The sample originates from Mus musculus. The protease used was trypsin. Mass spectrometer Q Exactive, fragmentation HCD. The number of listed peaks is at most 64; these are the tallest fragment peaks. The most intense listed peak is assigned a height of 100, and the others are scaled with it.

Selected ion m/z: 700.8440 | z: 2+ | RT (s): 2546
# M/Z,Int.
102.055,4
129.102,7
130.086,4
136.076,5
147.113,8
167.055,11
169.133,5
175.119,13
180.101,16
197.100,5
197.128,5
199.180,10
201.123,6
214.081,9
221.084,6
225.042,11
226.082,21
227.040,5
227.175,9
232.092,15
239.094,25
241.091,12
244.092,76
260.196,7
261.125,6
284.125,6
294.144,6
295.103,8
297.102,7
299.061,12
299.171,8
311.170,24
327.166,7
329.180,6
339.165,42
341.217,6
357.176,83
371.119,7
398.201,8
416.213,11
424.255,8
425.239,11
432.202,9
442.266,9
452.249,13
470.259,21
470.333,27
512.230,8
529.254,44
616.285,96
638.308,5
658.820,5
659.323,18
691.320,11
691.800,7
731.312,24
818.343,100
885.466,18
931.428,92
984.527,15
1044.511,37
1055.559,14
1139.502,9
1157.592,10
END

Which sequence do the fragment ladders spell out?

The precursor has m/z 700.8440 and charge 2+, which gives a neutral mass of 1399.673 Da.

y series, C-terminal end first, starting from the mass of water plus a proton (19.018):
y1 175.119: +156.101 = R
y3 432.202: +257.083 = possibly C(+57.02) + P, or E + Q (order not shown)
y4 529.254: +97.052 = P
y5 616.285: +87.031 = S
y6 731.312: +115.027 = D
y7 818.343: +87.031 = S
y8 931.428: +113.085 = L/I
y9 1044.511: +113.083 = L/I
y10 1157.592: +113.081 = L/I
MH+ exceeds the last y ion by 243.09, corresponding to possibly D + Q, or E + N, or G + W (order not shown)

b ladder (N-terminus first), start = proton (1.007):
b2 244.092: +243.085 = possibly D + Q, or E + N, or G + W (order not shown)
b3 357.176: +113.084 = L/I
b4 470.259: +113.083 = L/I

What the steps support is [243.085 Da]LLLSDSP[257.083 Da]R; they leave the rest open. Read L as L or I.

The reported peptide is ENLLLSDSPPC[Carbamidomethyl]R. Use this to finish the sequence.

243.085: EN, 243.086 by calculation
257.083: PC[Carbamidomethyl], 257.083 by calculation
The peptide's calculated mass is 1399.677 Da.

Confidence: 0.99
Labelled peaks: 818.343 -> y7, 616.285 -> y5, 931.428 -> y8, 357.176 -> b3, 244.092 -> b2, 529.254 -> y4, 339.165 -> b3-H2O, 1044.511 -> y9, 731.312 -> y6, 226.082 -> b2-H2O, 470.259 -> b4, 452.249 -> b4-H2O, 175.119 -> y1, 199.180 -> int. LL-CO, 1157.592 -> y10, 432.202 -> y3, 442.266 -> a4, 227.175 -> int. LL, 512.230 -> y4-NH3, 201.123 -> int. LS, 329.180 -> a3, 341.217 -> int. NLL, 102.055 -> a1
Probably co-isolated: SGSLAVDNADPILK, charge 2, m/z 700.38; its peaks: 147.113 -> y1, 232.092 -> b3, 260.196 -> y2, 416.213 -> b5, 470.333 -> y4, 885.466 -> y8, 984.527 -> y9